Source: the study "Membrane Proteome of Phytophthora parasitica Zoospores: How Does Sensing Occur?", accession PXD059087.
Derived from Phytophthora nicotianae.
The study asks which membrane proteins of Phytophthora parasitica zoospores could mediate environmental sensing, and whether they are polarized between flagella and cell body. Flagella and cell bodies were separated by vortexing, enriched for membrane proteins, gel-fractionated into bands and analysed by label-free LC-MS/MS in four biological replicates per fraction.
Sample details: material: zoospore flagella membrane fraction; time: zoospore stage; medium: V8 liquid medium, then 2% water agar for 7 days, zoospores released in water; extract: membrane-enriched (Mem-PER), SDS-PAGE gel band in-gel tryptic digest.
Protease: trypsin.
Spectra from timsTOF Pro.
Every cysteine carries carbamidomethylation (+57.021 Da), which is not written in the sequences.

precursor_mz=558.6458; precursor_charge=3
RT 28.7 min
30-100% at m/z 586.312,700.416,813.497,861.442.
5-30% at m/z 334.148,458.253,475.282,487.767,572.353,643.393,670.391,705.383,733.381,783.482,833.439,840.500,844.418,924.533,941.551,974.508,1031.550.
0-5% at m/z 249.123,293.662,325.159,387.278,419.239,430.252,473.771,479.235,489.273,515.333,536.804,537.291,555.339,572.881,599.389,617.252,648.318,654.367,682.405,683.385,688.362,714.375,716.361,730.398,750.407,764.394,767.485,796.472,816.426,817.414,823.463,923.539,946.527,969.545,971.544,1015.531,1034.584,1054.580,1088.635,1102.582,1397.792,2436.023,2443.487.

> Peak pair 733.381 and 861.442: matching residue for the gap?
Observed difference: 128.061. Matching residue: glutamine (Q). Residue mass: 128.059.

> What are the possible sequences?
GRPFQFQLGAGQVIR
Probability: 99%

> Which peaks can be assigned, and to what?
- y7, 700.416
- y8, 813.497
- b7, 861.442
- b5, 586.312
- b6, 733.381
- y5, 572.353
- y6, 643.393
- a6, 705.383
- b8++, 487.767
- y9, 941.551
- y9-NH3, 924.533
- b9, 1031.550
- b4, 458.253
- b7-NH3, 844.418
- b6-NH3, 716.361
- y3, 387.278
- b10, 1102.582
- b14++, 750.407
- y7-NH3, 683.385
- y4, 515.333
- y8-NH3, 796.472
- y10, 1088.635
- b5++, 293.662
- internal PFQFQ, 648.318

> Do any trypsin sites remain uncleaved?
Missed cleavages: none.

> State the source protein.
peptidylprolyl isomerase (AM587_10003636, W2JKM9), residues 44 to 58.

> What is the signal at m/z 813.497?
m/z 813.497 is y8: the last 8 residues (LGAGQVIR), charge 1+.

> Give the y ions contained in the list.
y3, y4, y5, y6, y7, y8, y9 and y10.